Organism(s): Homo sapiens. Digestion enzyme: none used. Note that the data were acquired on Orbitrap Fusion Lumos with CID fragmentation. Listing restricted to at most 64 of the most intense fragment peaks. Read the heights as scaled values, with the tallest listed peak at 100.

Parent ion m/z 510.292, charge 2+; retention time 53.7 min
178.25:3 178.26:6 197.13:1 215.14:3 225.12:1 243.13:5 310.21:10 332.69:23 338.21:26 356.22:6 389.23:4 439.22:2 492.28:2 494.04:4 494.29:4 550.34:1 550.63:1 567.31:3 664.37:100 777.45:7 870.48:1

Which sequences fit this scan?
EIIPKYGSI - 0.99

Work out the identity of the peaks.
y(4) 439.22, y(5) 567.31, y(6) 664.37, y(6)++ 332.69, y(7) 777.45, y(7)++ 389.23, b(2) 243.13, b(3) 356.22, b(2)-H2O 225.12, b(3)-H2O 338.21, b(8)-H2O 870.48, a(2) 215.14

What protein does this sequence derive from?
Fibrocystin-L (PKHD1L1, Q86WI1), residues 35 to 43.